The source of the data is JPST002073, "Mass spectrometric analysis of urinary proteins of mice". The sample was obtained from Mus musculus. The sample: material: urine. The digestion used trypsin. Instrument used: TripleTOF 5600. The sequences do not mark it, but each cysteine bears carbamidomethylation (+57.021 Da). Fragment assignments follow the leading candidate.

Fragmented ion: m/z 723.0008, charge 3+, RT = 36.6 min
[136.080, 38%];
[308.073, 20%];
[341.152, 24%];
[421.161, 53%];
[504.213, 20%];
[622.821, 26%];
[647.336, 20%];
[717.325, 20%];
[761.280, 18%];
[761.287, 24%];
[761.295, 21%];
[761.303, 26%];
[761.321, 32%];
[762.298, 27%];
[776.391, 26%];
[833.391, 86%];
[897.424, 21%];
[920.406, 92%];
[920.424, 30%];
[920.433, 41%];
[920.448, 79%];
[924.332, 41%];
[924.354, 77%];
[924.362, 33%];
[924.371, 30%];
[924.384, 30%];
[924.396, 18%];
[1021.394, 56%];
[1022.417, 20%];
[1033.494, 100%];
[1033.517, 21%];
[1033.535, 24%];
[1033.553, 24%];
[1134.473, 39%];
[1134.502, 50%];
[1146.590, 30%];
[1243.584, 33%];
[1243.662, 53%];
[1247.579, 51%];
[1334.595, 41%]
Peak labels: b2 308.073 | b3 421.161 | int(PQDY) 504.213 | y6 647.336 | precursor-NH3+++ 717.325 | b6 761.295 | y7 776.391 | y8 833.391 | y9 920.433 | b7 924.362 | b8 1021.394 | y10 1033.517 | b9 1134.502 | y11 1146.590 | y12 1243.662 | b10 1247.579 | b11 1334.595
Hits: {"M[Oxidation]CLPQDYPILSGENADLSK": "99%"}
Calculated mass: 2165.9973 Da
Matched intensity: 42%
Cleavages seen: 10 of 18
From protein: Pro-epidermal growth factor (Egf, P01132)
Taxon: Mus musculus